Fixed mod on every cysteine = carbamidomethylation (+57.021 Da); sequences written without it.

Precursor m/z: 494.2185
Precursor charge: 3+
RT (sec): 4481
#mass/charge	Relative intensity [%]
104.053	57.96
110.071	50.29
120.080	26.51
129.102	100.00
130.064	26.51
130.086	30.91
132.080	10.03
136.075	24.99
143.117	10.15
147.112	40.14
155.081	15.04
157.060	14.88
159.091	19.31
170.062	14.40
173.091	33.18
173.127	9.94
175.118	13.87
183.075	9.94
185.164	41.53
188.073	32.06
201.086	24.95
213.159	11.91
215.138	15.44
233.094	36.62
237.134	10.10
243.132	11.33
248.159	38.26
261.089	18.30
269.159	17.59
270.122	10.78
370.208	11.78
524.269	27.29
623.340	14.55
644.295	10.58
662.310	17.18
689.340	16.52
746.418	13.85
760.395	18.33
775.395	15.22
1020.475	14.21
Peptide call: MEAEMEHVFETK [99%]
Elemental formula: C63H97N15O22S2 | Theoretical neutral mass: 1479.6374 Da | Error: -2.5 ppm | Explained intensity: 51% | Taxon: Mytilus edulis
Peak annotations: Imm-M (104.05), Imm-H (110.07), Imm-F (120.08), y1-18 (129.10), y1-17 (130.09), y1 (147.11), a2 (233.09), y2 (248.16), b2 (261.09), y4 (524.27), y5 (623.34), y6 (760.40), y8 (1020.48)

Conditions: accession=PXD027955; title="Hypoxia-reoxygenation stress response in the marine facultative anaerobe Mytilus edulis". Sampled organism(s): Mytilus edulis. Conditions of this sample: material: digestive gland mitochondria; extract: phosphoprotein enrichment; treatment: hypoxia-reoxygenation (10 min anoxia, 15 min reoxygenation). The protease used was trypsin. Tandem mass spectra were obtained on Q Exactive.